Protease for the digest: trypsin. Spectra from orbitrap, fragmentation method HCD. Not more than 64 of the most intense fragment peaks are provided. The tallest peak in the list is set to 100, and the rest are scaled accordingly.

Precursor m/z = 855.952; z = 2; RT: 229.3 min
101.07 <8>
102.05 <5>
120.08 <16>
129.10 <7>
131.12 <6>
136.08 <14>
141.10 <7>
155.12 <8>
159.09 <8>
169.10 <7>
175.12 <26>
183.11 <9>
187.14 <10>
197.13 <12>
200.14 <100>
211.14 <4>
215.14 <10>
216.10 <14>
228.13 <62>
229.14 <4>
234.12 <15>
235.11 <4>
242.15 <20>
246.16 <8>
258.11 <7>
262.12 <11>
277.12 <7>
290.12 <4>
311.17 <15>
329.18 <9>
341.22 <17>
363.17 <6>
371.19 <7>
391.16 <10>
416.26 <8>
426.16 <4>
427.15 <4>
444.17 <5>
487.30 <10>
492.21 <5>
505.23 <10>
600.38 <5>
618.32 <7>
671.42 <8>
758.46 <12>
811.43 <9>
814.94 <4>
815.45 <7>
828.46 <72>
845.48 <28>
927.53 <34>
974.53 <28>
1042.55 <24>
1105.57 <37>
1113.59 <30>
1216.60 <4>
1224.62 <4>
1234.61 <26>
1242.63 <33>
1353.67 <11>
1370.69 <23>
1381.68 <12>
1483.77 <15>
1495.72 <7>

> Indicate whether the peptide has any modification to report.
Nope.

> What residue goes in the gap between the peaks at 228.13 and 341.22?
The spacing of 113.09 matches leucine or isoleucine (L/I), whose residue mass is 113.08.

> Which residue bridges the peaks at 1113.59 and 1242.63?
Between the peaks lies a gap of 129.04, matching glutamate (E), for which the residue mass is 129.04.

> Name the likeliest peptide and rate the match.
NILQEADVPLLSNER (prob. 0.99)

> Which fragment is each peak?
175.12 is y1; 505.23 is y4; 618.32 is y5; 828.46 is y7; 927.53 is y8; 1042.55 is y9; 1113.59 is y10; 1242.63 is y11; 1370.69 is y12; 1483.77 is y13; 228.13 is b2; 341.22 is b3; 811.43 is y7-NH3; 1224.62 is y11-H2O; 1353.67 is y12-NH3; 200.14 is a2; 197.13 is internal VP; 211.14 is internal PL; 242.15 is internal LQ; 258.11 is internal QE; 371.19 is internal LQE; 444.17 is internal QEAD; 101.07 is imm(Q); 102.05 is imm(E); 229.14 is b2 isotope

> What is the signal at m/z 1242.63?
The annotation at m/z 1242.63 is y11, which stands for the last 11 residues (EADVPLLSNER), charge 1+.

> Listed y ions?
y1, y4, y5, y7, y8, y9, y10, y11, y12 and y13.